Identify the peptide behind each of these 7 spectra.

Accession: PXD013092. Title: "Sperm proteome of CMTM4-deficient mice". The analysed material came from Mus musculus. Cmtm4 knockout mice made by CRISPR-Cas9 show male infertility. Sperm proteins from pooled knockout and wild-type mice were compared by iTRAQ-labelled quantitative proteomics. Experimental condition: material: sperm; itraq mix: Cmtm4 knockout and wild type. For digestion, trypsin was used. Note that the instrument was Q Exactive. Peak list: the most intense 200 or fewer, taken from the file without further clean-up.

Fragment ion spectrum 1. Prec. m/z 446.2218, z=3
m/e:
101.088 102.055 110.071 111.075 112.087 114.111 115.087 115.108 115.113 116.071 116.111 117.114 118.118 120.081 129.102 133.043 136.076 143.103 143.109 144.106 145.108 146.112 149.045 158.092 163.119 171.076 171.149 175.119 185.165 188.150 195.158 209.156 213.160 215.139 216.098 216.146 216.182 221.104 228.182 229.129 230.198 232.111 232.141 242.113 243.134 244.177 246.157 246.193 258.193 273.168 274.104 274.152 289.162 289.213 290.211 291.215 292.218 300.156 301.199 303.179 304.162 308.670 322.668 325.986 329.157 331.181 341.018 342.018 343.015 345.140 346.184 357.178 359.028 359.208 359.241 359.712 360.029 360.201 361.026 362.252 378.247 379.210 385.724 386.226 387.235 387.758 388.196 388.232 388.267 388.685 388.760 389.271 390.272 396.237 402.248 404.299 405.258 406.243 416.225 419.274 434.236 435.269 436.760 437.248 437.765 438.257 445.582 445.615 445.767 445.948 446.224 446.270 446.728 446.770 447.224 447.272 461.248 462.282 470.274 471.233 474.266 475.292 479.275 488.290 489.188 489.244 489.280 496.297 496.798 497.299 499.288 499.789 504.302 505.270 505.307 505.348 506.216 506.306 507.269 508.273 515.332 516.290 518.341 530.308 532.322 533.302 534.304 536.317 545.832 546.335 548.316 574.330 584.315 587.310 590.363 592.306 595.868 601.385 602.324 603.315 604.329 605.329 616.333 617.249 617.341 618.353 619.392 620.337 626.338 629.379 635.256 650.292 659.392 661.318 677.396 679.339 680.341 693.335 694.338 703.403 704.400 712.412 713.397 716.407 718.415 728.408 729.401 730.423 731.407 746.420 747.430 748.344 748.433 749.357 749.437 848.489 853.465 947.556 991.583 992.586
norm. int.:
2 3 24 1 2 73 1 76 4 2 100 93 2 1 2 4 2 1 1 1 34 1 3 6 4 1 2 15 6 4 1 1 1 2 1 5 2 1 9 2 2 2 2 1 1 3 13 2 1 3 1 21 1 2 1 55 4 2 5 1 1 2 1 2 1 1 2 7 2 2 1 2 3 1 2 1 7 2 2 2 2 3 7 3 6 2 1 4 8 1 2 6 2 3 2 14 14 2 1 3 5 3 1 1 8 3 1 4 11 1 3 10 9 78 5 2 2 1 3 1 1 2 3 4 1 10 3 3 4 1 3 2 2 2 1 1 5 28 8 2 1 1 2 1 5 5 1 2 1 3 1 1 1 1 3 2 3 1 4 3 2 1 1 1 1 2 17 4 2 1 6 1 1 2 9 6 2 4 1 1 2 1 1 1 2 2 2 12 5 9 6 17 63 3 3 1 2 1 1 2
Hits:
#1 [+144.1021]-AYQHC[+57.0215]VSTAR 0.99
Precursor mass error: -3.0 ppm
Explained intensity: 41%
Cleavages seen: 8 of 9
Taxon: Mus musculus
Explained peaks: 110.07 [H immonium], 111.08 [H immonium iso1], 112.09 [R-NH3 immonium], 114.11 [tag reporter], 115.11 [tag reporter], 115.11 [tag reporter], 116.11 [tag reporter], 117.11 [tag reporter], 118.12 [tag reporter iso1], 133.04 [C(cam) immonium], 136.08 [Y immonium], 145.11 [intact tag], 146.11 [intact tag iso1], 158.09 [y1-NH3], 175.12 [y1], 188.15 [a1], 216.15 [b1], 229.13 [y2-NH3], 246.16 [y2], 322.67 [b4 2+], 379.21 [b2], 416.23 [y4-H2O], 434.24 [y4], 446.22 [p 3+], 479.28 [a3], 507.27 [b3], 508.27 [b3 iso1], 533.30 [y5], 534.30 [y5 iso1], 693.34 [y6], 694.34 [y6 iso1]

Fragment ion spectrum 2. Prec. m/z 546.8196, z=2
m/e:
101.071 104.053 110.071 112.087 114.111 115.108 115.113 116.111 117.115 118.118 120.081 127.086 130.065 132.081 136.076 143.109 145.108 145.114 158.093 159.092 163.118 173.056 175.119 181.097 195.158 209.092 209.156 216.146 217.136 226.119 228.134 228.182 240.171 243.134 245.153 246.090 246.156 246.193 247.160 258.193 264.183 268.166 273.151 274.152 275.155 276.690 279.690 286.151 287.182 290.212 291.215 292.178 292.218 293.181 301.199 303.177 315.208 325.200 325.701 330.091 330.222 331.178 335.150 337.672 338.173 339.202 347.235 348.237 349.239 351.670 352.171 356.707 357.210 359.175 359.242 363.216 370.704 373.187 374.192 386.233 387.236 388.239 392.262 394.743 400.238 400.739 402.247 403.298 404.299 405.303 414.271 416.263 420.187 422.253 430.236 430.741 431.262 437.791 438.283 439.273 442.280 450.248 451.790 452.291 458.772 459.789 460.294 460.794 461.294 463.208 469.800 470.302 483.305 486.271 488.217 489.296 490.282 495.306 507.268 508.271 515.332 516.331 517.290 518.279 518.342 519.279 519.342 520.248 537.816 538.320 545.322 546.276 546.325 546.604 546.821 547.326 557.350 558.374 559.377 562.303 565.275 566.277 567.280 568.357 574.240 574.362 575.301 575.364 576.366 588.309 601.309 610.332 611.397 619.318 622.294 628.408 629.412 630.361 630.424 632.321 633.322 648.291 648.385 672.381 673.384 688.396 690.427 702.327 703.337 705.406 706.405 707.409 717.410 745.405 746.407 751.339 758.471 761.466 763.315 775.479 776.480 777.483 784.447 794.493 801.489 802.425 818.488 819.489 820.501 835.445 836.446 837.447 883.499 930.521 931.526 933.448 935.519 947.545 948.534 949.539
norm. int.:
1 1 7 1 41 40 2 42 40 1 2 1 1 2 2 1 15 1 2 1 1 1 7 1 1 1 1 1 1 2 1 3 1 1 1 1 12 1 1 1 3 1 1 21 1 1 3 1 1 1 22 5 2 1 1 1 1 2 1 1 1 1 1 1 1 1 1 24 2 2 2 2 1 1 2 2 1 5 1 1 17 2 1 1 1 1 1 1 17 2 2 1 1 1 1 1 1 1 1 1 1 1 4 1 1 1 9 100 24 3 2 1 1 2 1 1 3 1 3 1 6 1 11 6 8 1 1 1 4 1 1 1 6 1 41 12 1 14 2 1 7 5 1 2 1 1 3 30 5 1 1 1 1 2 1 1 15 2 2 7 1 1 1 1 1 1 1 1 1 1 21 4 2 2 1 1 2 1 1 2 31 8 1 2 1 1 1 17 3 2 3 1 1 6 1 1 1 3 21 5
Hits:
#1 [+144.1021]-ELMGGIGK[+144.1021] 0.99
Precursor mass error: -0.6 ppm
Explained intensity: 50%
Cleavages seen: 7 of 7
Taxon: Mus musculus
Explained peaks: 104.05 [M immonium], 114.11 [tag reporter], 115.11 [tag reporter], 115.11 [tag reporter], 116.11 [tag reporter], 117.12 [tag reporter], 118.12 [tag reporter iso1], 145.11 [intact tag], 228.13 [internal GGI], 246.09 [internal MGG], 246.16 [a1], 247.16 [a1 iso1], 274.15 [b1], 275.16 [b1 iso1], 291.22 [y1], 292.22 [y1 iso1], 348.24 [y2], 349.24 [y2 iso1], 359.18 [internal LMGG], 359.24 [a2], 387.24 [b2], 388.24 [b2 iso1], 490.28 [a3], 518.28 [b3], 518.34 [y4], 519.28 [b3 iso1], 519.34 [y4 iso1], 537.82 [p-H2O 2+], 538.32 [p-H2O 2+ iso1], 546.82 [p 2+], 547.33 [p 2+ iso1], 575.30 [b4], 575.36 [y5], 576.37 [y5 iso1], 632.32 [b5], 633.32 [b5 iso1], 706.41 [y6], 707.41 [y6 iso1], 717.41 [a6], 745.41 [b6], 746.41 [b6 iso1], 802.43 [b7], 819.49 [y7]

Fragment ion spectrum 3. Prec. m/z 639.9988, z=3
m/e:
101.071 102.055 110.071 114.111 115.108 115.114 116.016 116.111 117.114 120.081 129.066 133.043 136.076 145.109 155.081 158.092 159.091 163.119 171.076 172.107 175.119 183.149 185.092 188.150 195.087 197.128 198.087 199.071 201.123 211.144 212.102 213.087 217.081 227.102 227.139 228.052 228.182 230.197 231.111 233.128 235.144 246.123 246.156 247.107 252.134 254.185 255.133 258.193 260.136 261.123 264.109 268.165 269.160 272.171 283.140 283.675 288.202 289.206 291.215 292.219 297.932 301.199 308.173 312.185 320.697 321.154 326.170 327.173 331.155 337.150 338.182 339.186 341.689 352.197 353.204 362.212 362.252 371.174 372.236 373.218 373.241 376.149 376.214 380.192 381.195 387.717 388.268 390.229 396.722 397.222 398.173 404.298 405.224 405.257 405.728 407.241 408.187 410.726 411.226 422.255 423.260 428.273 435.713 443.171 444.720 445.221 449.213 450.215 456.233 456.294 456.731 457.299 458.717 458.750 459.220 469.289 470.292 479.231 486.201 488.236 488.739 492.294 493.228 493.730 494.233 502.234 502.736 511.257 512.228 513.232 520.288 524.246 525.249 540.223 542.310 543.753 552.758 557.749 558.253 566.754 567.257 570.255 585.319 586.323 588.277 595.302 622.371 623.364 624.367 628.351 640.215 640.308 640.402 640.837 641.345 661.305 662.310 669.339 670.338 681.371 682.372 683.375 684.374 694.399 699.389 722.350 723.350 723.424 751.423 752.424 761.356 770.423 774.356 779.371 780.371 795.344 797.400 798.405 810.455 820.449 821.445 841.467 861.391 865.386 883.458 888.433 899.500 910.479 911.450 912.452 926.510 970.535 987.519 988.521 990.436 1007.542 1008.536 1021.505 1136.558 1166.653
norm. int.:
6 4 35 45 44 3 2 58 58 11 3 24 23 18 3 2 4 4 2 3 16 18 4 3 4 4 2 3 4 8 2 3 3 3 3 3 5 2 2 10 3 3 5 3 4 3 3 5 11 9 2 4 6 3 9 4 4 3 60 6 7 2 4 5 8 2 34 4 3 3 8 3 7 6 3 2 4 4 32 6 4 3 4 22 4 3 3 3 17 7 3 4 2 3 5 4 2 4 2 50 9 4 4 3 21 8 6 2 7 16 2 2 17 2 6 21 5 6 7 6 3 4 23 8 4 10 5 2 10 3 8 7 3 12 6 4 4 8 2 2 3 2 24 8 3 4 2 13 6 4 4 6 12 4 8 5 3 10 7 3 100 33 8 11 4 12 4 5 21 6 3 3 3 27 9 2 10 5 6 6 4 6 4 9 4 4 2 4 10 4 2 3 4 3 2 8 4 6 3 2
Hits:
#1 [+144.1021]-LNPPGQC[+57.0215]PLDPYMK[+144.1021] 0.99
Precursor mass error: +0.7 ppm
Explained intensity: 51%
Cleavages seen: 12 of 13
Taxon: Mus musculus
Explained peaks: 101.07 [Q immonium], 114.11 [tag reporter], 115.11 [tag reporter], 115.11 [tag reporter], 116.11 [tag reporter], 117.11 [tag reporter], 133.04 [C(cam) immonium], 136.08 [Y immonium], 145.11 [intact tag], 230.20 [a1], 252.13 [internal PPG], 258.19 [b1], 283.14 [internal PGQ], 291.22 [y1], 292.22 [y1 iso1], 326.17 [internal PLD], 327.17 [internal PLD iso1], 341.69 [y4 2+], 371.17 [internal C[+57.0215]PL], 372.24 [b2], 373.24 [b2 iso1], 376.15 [internal DPY], 380.19 [internal PPGQ], 381.20 [internal PPGQ iso1], 422.26 [y2], 423.26 [y2 iso1], 443.17 [internal PGQC[+57.0215]], 469.29 [b3], 470.29 [b3 iso1], 486.20 [internal C[+57.0215]PLD], 540.22 [internal PPGQC[+57.0215]], 585.32 [y3], 586.32 [y3 iso1], 623.36 [b5], 624.37 [b5 iso1], 682.37 [y4], 683.38 [y4 iso1], 684.37 [y4 iso2], 723.42 [a6], 751.42 [b6], 752.42 [b6 iso1], 797.40 [y5], 798.41 [y5 iso1], 883.46 [a7], 910.48 [y6], 911.45 [b7], 912.45 [b7 iso1], 1007.54 [y7]

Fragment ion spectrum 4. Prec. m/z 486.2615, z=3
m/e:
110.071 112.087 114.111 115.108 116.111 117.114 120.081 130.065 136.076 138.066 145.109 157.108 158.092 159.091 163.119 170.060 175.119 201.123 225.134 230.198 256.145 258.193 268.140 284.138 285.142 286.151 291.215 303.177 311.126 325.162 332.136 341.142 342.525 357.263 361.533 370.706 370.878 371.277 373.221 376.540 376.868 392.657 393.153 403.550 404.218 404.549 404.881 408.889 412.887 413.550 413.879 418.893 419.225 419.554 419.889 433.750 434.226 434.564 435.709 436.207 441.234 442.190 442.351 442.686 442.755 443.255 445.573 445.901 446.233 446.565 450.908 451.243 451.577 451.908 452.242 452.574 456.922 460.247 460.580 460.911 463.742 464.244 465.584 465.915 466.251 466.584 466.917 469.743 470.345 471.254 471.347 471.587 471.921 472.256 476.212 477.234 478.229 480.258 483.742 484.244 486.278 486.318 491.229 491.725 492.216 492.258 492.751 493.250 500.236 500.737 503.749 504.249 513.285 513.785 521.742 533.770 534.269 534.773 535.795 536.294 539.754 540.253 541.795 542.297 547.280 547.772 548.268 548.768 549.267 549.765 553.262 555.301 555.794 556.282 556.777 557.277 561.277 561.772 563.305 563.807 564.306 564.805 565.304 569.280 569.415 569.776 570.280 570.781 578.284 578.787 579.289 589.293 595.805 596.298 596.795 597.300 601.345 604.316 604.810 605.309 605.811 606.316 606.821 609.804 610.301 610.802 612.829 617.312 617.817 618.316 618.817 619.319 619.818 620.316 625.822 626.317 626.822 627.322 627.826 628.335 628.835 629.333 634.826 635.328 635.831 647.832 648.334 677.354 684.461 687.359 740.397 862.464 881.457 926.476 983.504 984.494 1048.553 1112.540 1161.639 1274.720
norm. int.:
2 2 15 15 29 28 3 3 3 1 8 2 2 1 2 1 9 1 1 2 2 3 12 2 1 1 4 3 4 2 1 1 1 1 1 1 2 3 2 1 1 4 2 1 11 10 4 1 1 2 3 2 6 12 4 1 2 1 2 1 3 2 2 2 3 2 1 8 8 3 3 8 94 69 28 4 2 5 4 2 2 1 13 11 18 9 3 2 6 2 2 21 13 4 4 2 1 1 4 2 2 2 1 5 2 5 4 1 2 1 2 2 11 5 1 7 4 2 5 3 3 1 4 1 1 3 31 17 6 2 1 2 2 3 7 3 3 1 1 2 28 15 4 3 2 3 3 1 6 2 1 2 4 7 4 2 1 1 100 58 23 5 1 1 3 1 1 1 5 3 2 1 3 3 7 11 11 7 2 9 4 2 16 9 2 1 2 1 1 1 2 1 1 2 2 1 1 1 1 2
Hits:
#1 [+144.1021]-GTMK[+144.1021]MM[+15.9949]QAVR 0.90
Precursor mass error: +1.6 ppm
Explained intensity: 19%
Cleavages seen: 7 of 9
Taxon: Mus musculus
Explained peaks: 112.09 [R-NH3 immonium], 114.11 [tag reporter], 115.11 [tag reporter], 116.11 [tag reporter], 117.11 [tag reporter], 145.11 [intact tag], 157.11 [y1-H2O], 158.09 [y1-NH3], 175.12 [y1], 303.18 [b2], 419.23 [b5 2+], 434.23 [b3], 480.26 [p-H2O 3+], 483.74 [b6-H2O 2+], 484.24 [b6-H2O 2+ iso1], 492.75 [b6 2+], 493.25 [b6 2+ iso1], 547.77 [b7-H2O 2+], 548.27 [b7-NH3 2+], 548.77 [b7-NH3 2+ iso1], 549.27 [b7-NH3 2+ iso2], 549.77 [b7-NH3 2+ iso3], 556.78 [b7 2+], 557.28 [b7 2+ iso1], 569.28 [y8-NH3 2+], 619.82 [y9-NH3 2+], 620.32 [y5], 628.34 [y9 2+], 628.84 [y9 2+ iso1], 629.33 [y9 2+ iso2], 687.36 [y6-CH4SO], 984.49 [b6], 1048.55 [b7-CH4SO], 1112.54 [b7]

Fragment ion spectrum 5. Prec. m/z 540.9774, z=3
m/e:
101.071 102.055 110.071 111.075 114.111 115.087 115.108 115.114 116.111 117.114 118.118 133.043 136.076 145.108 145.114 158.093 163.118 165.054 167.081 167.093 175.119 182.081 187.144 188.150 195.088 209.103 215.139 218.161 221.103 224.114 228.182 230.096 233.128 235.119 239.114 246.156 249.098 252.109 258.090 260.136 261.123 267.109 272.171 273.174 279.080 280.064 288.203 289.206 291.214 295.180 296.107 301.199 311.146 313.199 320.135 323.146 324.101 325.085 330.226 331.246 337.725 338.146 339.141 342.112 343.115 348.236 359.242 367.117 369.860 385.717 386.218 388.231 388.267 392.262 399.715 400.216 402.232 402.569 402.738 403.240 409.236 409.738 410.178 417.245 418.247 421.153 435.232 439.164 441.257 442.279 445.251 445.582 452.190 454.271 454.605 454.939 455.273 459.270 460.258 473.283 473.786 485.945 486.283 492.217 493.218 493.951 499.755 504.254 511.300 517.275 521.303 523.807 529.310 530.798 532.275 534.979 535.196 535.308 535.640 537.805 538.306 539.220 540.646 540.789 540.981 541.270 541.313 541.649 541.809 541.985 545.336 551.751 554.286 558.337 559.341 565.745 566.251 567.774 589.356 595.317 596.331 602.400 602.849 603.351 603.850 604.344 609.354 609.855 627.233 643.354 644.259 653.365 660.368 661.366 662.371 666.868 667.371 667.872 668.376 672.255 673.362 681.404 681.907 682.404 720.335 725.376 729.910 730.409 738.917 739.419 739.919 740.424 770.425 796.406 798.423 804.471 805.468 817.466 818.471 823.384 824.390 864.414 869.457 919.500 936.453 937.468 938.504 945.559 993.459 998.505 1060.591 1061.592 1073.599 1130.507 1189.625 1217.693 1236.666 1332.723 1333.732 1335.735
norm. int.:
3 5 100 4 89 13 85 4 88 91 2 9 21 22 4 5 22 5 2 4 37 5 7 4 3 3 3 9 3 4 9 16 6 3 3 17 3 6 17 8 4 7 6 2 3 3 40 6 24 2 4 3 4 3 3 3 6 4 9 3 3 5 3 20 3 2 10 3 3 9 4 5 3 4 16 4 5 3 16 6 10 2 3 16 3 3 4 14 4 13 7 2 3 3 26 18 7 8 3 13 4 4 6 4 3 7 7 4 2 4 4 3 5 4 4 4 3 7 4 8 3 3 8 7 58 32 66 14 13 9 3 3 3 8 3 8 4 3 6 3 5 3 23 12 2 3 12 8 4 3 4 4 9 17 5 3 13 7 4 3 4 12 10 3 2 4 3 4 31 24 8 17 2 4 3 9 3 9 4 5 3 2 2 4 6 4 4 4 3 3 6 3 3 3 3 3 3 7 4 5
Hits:
#1 [+144.1021]-DGK[+144.1021]LDK[+144.1021]DEIR 0.90
Precursor mass error: -6.4 ppm
Explained intensity: 47%
Cleavages seen: 8 of 9
Taxon: Mus musculus
Explained peaks: 102.06 [E immonium], 114.11 [tag reporter], 115.11 [tag reporter], 115.11 [tag reporter], 116.11 [tag reporter], 117.11 [tag reporter], 118.12 [tag reporter iso1], 145.11 [intact tag], 158.09 [y1-NH3], 175.12 [y1], 260.14 [b1], 288.20 [y2], 289.21 [y2 iso1], 295.18 [b3 2+], 402.74 [y5 2+], 403.24 [y5 2+ iso1], 409.24 [b5 2+], 409.74 [b5 2+ iso1], 417.25 [y3], 418.25 [y3 iso1], 454.61 [y9 3+], 454.94 [y9 3+ iso1], 455.27 [y9 3+ iso2], 517.28 [internal K[+144.1021]DE], 532.28 [y4], 534.98 [p-H2O 3+], 535.31 [p-NH3 3+], 535.64 [p-NH3 3+ iso1], 540.98 [p 3+], 541.31 [p 3+ iso1], 541.65 [p 3+ iso2], 541.99 [p 3+ iso3], 545.34 [b6 2+], 558.34 [internal GK[+144.1021]LD], 559.34 [internal GK[+144.1021]LD iso1], 589.36 [b3], 602.85 [b7 2+], 603.35 [b7 2+ iso1], 603.85 [b7 2+ iso2], 667.37 [b8 2+], 667.87 [b8 2+ iso1], 668.38 [b8 2+ iso2], 681.40 [y9 2+], 681.91 [y9 2+ iso1], 682.40 [y9 2+ iso2], 804.47 [y5], 805.47 [y5 iso1], 817.47 [b5], 818.47 [b5 iso1], 919.50 [y6]

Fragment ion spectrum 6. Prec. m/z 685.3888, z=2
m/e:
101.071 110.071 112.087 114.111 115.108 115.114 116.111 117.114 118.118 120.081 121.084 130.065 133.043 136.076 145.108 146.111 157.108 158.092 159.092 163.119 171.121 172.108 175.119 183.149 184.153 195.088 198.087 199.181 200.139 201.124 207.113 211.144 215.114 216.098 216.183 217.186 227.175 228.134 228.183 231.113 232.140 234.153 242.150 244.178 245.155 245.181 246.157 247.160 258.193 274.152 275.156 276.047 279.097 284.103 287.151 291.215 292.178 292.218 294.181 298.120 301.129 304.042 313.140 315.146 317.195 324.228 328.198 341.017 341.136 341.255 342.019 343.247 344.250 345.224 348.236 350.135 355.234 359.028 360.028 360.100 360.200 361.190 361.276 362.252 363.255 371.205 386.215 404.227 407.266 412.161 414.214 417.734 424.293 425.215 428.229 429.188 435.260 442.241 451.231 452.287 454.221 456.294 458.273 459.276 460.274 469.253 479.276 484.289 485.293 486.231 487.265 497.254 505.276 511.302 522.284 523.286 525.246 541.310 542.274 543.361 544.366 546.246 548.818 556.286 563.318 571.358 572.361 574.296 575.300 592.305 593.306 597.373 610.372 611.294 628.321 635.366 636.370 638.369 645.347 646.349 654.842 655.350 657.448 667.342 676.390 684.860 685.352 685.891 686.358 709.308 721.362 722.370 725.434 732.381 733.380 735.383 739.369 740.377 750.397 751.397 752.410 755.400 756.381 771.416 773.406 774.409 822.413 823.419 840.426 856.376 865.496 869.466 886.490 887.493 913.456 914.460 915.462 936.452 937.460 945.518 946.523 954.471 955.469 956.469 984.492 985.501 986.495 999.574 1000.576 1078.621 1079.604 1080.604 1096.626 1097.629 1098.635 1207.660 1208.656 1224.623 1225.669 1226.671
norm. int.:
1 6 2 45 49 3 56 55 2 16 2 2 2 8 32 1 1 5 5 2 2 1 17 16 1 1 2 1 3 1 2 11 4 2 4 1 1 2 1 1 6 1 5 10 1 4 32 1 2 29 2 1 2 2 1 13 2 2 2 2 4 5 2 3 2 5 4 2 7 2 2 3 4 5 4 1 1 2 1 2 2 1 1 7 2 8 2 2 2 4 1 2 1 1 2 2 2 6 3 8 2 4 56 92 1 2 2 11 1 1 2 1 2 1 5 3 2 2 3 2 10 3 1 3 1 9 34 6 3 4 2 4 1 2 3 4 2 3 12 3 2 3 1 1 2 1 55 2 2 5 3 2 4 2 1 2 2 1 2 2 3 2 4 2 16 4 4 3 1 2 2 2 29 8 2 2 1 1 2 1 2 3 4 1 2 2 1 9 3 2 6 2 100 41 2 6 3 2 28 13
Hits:
#1 [+144.1021]-EPILQWNLGR 0.99
Precursor mass error: -0.4 ppm
Explained intensity: 54%
Cleavages seen: 8 of 9
Taxon: Mus musculus
Explained peaks: 101.07 [Q immonium], 112.09 [R-NH3 immonium], 114.11 [tag reporter], 115.11 [tag reporter], 115.11 [tag reporter], 116.11 [tag reporter], 117.11 [tag reporter], 118.12 [tag reporter iso1], 145.11 [intact tag], 146.11 [intact tag iso1], 157.11 [y1-H2O], 158.09 [y1-NH3], 159.09 [W immonium], 175.12 [y1], 183.15 [internal PI-CO], 184.15 [internal PI-CO iso1], 199.18 [internal IL-CO], 200.14 [internal NL-CO], 211.14 [internal PI], 215.11 [y2-NH3], 227.18 [internal IL], 228.13 [internal NL], 232.14 [y2], 242.15 [internal LQ], 246.16 [a1], 247.16 [a1 iso1], 274.15 [b1], 275.16 [b1 iso1], 287.15 [internal QW-CO], 301.13 [internal WN], 315.15 [internal QW], 324.23 [internal PIL], 328.20 [y3-NH3], 345.22 [y3], 355.23 [internal ILQ], 371.21 [b2], 414.21 [internal WNL], 428.23 [internal LQW], 429.19 [internal QWN], 442.24 [y4-NH3], 452.29 [internal PILQ], 456.29 [a3], 484.29 [b3], 485.29 [b3 iso1], 541.31 [internal ILQW], 542.27 [internal LQWN], 548.82 [y9 2+], 597.37 [b4], 628.32 [y5-NH3], 638.37 [internal PILQW], 645.35 [y5], 646.35 [y5 iso1], 676.39 [p-H2O 2+], 725.43 [b5], 752.41 [internal PILQWN], 756.38 [y6-NH3], 773.41 [y6], 774.41 [y6 iso1], 869.47 [y7-NH3], 886.49 [y7], 887.49 [y7 iso1], 999.57 [y8], 1000.58 [y8 iso1], 1079.60 [y9-NH3], 1080.60 [y9-NH3 iso1], 1096.63 [y9], 1097.63 [y9 iso1], 1098.64 [y9 iso2]

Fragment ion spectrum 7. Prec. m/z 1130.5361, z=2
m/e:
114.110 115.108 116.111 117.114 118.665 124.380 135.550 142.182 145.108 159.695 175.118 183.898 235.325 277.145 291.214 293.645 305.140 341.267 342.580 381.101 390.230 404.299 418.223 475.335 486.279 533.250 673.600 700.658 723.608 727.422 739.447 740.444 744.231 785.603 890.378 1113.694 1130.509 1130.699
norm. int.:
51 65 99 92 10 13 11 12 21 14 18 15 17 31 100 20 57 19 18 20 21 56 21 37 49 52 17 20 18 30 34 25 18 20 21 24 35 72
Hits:
#1 [+144.1021]-C[+57.0215]LDNNEGNSNC[+57.0215]VTYALK[+144.1021] 0.99
Precursor mass error: +3.2 ppm
Explained intensity: 61%
Cleavages seen: 8 of 16
Explained peaks: 114.11 [tag reporter], 115.11 [tag reporter], 116.11 [tag reporter], 117.11 [tag reporter], 145.11 [intact tag], 277.15 [a1], 291.21 [y1], 305.14 [b1], 390.23 [a2], 404.30 [y2], 418.22 [b2], 475.34 [y3], 533.25 [b3], 739.45 [y5], 740.44 [y5 iso1], 890.38 [b6]